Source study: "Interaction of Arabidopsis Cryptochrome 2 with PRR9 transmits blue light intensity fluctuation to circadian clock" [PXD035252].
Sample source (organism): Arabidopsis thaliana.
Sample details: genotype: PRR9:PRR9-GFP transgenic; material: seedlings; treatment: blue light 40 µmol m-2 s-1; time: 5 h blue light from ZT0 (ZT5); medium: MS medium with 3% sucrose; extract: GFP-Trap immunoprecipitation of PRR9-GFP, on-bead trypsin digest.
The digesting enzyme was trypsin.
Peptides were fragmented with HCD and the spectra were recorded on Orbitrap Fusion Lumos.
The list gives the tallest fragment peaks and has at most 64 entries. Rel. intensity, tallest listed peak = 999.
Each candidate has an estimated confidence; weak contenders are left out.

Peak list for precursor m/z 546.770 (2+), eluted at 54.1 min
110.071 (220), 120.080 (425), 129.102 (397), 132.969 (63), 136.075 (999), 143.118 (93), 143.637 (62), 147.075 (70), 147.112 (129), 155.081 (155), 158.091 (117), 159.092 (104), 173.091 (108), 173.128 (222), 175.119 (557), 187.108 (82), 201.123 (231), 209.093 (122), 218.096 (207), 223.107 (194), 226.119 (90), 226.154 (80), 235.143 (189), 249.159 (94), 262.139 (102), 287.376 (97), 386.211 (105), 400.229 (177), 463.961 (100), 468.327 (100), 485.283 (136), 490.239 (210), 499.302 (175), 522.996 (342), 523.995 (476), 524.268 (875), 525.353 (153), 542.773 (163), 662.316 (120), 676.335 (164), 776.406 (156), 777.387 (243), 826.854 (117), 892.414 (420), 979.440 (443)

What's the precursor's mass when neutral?
From (m/z − 1.00728) × 2 we get 1091.525 Da.

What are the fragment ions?
y1-NH3 158.091; immonium W 159.092; a2 173.128; y1 175.119; b2 201.123; y3 490.239; y5 676.335; y6 777.387; y7 892.414; y8 979.440

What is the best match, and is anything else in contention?
LSDTSVWER
Est. probability: 99%

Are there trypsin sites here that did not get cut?
Missed cleavages: none.